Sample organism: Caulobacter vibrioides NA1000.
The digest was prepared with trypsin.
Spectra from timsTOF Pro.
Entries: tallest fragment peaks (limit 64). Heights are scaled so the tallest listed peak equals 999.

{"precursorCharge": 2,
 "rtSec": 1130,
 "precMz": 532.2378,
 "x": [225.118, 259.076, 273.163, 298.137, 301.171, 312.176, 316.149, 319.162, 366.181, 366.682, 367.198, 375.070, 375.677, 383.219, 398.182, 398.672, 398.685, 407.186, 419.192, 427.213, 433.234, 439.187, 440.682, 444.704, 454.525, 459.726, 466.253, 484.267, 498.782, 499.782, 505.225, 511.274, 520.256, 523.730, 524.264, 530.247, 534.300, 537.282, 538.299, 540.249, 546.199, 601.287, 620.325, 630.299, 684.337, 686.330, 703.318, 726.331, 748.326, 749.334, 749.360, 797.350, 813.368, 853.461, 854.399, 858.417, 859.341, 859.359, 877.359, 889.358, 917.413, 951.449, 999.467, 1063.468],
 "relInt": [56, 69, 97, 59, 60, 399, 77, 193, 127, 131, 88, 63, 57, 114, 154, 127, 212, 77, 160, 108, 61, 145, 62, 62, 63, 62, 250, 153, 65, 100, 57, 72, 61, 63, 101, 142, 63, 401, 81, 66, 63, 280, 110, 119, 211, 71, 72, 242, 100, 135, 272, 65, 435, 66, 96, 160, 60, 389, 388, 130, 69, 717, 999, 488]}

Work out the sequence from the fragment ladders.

Neutral precursor mass: 1062.461 Da, from m/z 532.2378 at charge 2+.

Beginning at water plus a proton (19.018), read the y ions from the C-terminus:
y2 312.176: +293.158 = possibly H + R
y3 383.219: +71.043 = A
y4 530.247: +147.028 = M(+15.99)
y5 601.287: +71.040 = A
y6 748.326: +147.039 = M(+15.99)
y7 877.359: +129.033 = E
Last y -> MH+ (whole peptide): 186.11 = possibly S + V

Series: b; read from: N-terminus; start: a proton (1.007):
b? 316.149: +315.142 = possibly E + W
b? 889.358: +573.209 = a gap that this step does not resolve
Beyond the last b ion, up to the whole peptide (MH+, less water): 156.10 = R

From b 889.358, y 312.176 and the neutral mass: 137.06 = H

The steps fix [186.11 Da]EM(ox)AM(ox)AHR, where a mass stands for residues that they leave open.

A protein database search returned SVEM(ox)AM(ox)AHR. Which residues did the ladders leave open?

SV weighs 186.100, for the gap of 186.11.
Total: 1062.459 Da calculated, 1062.461 Da from the precursor.

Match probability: 99%
Peak annotations:
298.137,b3-18
312.176,y2
316.149,b3
383.219,y3
407.186,y7-64(2+)
439.187,y7(2+)
466.253,y4-64
523.730,parent-17(2+)
530.247,y4
601.287,y5
748.326,y6
813.368,y7-64
859.359,y7-18
877.359,y7
889.358,b8
1063.468,parent